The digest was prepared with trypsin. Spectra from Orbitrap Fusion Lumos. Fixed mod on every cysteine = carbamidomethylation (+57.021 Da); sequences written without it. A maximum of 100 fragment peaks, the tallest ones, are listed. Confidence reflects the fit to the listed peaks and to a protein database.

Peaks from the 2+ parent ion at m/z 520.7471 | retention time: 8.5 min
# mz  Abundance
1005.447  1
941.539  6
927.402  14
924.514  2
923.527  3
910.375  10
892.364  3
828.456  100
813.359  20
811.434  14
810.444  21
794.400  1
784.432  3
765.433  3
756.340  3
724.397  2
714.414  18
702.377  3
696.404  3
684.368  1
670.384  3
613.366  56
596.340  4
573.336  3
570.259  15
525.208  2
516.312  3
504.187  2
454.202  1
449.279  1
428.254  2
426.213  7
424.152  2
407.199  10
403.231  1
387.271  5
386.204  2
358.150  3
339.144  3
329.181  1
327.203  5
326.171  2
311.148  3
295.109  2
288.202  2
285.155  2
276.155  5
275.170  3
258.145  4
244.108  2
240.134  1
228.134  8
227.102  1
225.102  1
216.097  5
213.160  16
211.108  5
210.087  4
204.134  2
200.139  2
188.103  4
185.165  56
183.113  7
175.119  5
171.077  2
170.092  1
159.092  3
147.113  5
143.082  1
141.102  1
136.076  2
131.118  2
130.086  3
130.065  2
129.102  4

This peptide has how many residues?
Length: 8 residues.

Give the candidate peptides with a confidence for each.
LNGWYMEK
Conf.: 0.99
Alternative assignments: nothing close

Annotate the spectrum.
813.359 = y6+; 570.259 = y4+; 927.402 = y7+; 407.199 = y3+; 910.375 = y7-NH3+; 228.134 = b2+; 211.108 = b2-NH3+; 276.155 = y2+; 147.113 = y1+; 129.102 = y1-H2O+; 258.145 = y2-H2O+; 756.340 = y5+; 159.092 = imm W; 358.150 = int(NGW); 130.086 = y1-NH3+; 200.139 = a2+; 136.076 = imm Y; 285.155 = b3+; 424.152 = int(YME)

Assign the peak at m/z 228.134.
You are looking at b2+ at m/z 228.134, which corresponds to the first 2 residues (LN), charge 1+.

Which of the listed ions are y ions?
y1, y2, y3, y4, y5, y6 and y7.

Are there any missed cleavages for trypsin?
Zero missed sites.